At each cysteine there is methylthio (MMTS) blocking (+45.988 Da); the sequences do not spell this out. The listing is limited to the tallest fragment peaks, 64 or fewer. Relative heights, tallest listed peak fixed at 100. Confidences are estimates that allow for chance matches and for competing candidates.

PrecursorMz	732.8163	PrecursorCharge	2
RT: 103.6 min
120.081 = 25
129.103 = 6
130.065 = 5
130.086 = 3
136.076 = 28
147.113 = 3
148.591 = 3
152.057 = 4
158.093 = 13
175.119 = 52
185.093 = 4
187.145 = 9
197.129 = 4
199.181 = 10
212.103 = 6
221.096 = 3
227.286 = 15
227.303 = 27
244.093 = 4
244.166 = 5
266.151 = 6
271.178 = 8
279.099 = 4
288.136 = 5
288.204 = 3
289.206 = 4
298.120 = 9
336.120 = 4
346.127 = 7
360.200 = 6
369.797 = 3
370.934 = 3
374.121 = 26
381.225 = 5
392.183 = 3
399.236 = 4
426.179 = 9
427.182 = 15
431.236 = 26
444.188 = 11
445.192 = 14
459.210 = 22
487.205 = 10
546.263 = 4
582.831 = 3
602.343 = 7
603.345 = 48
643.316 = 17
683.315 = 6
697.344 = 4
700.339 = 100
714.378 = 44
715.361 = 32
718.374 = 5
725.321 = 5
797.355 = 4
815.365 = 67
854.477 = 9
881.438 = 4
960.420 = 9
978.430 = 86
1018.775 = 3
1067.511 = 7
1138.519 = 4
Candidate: [Gln->pyro-Glu]-QCLIYDGPDANAR
Probability correct: 99%
Elemental formula: C61H93N17O21S2
Precursor mass error: +0.5 ppm
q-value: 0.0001
Measured neutral mass: 1463.618 Da
Peak labels:
120.081 = 25 unknown
129.103 = 6 unknown
130.065 = 5 unknown
130.086 = 3 unknown
136.076 = 28 Y immonium
147.113 = 3 unknown
148.591 = 3 unknown
152.057 = 4 unknown
158.093 = 13 y1-NH3
175.119 = 52 y1
185.093 = 4 unknown
187.145 = 9 unknown
197.129 = 4 unknown
199.181 = 10 unknown
212.103 = 6 unknown
221.096 = 3 unknown
227.286 = 15 unknown
227.303 = 27 unknown
244.093 = 4 unknown
244.166 = 5 unknown
266.151 = 6 unknown
271.178 = 8 unknown
279.099 = 4 internal YD
288.136 = 5 unknown
288.204 = 3 unknown
289.206 = 4 unknown
298.120 = 9 unknown
336.120 = 4 internal YDG
346.127 = 7 a3
360.200 = 6 y3
369.797 = 3 unknown
370.934 = 3 unknown
374.121 = 26 b3
381.225 = 5 unknown
392.183 = 3 internal IYD
399.236 = 4 unknown
426.179 = 9 unknown
427.182 = 15 unknown
431.236 = 26 y4
444.188 = 11 unknown
445.192 = 14 unknown
459.210 = 22 a4
487.205 = 10 b4
546.263 = 4 y5
582.831 = 3 unknown
602.343 = 7 unknown
603.345 = 48 unknown
643.316 = 17 y6
683.315 = 6 y7-NH3
697.344 = 4 unknown
700.339 = 100 y7
714.378 = 44 unknown
715.361 = 32 unknown
718.374 = 5 unknown
725.321 = 5 unknown
797.355 = 4 y8-H2O
815.365 = 67 y8
854.477 = 9 unknown
881.438 = 4 unknown
960.420 = 9 y9-H2O
978.430 = 86 y9
1018.775 = 3 unknown
1067.511 = 7 unknown
1138.519 = 4 unknown

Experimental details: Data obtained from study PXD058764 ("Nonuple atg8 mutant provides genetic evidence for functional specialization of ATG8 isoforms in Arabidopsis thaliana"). Species of origin: Arabidopsis thaliana. Experimental condition: strain: Col-0; material: seedlings, 7-day-old; extract: streptavidin pull-down of biotinylated proteins, on-bead trypsin digest. Peptides were generated by digestion with trypsin. Spectra from Orbitrap Exploris 480, fragmentation method HCD.